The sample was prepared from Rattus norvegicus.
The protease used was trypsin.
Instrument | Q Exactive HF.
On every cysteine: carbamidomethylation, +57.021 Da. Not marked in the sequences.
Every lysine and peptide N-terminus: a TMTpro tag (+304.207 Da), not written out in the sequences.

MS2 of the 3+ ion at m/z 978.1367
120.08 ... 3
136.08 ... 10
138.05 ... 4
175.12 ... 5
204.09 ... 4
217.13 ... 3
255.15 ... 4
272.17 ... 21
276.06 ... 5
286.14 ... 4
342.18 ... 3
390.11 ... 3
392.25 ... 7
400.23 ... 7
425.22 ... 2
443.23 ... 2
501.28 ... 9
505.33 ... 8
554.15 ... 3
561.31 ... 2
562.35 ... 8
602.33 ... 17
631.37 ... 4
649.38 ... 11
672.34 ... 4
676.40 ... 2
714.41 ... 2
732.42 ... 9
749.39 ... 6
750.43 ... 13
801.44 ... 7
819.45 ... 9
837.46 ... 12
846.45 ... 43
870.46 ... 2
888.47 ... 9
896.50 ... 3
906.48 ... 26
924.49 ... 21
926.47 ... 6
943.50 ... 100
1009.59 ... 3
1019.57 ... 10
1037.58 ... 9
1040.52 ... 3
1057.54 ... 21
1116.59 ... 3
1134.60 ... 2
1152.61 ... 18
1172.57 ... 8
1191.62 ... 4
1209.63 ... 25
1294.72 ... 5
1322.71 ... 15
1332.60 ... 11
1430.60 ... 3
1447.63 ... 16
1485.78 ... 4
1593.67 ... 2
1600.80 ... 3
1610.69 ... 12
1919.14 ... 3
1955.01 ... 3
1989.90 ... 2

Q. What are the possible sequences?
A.
1. SIGSTSSIDGLYDCDNPPFTTQPR	99%

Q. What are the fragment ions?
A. 120.08 F immonium, 136.08 Y immonium, 175.12 y1, 255.15 y2-17, 272.17 y2, 276.06 internal DC, 286.14 internal IDG, 342.18 internal PPF, 390.11 internal CDN, 392.25 b1, 400.23 y3, 443.23 internal PPFT, 501.28 y4, 505.33 b2, 554.15 internal YDCD, 562.35 b3, 602.33 y5, 631.37 b4-18, 649.38 b4, 672.34 internal PPFTTQ, 732.42 b5-18, 749.39 y6, 750.43 b5, 819.45 b6-18, 837.46 b6, 846.45 y7, 896.50 a7, 906.48 b7-18, 924.49 b7, 926.47 y8-17, 943.50 y8, 1009.59 a8, 1019.57 b8-18, 1037.58 b8, 1040.52 y9-17, 1057.54 y9, 1134.60 b9-18, 1152.61 b9, 1172.57 y10, 1191.62 b10-18, 1209.63 b10, 1294.72 a11, 1322.71 b11, 1332.60 y11, 1430.60 y12-17, 1447.63 y12, 1485.78 b12, 1593.67 y13-17, 1600.80 b13, 1610.69 y13, 1989.90 b16

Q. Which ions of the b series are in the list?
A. b1, b2, b3, b4, b5, b6, b7, b8, b9, b10, b11, b12, b13 and b16.

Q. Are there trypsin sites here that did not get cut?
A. None.

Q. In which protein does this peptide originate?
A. Glutamate receptor ionotropic, NMDA 2B (Grin2b, Q00960), residues 993 to 1016.

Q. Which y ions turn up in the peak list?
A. y1, y2, y3, y4, y5, y6, y7, y8, y9, y10, y11, y12 and y13.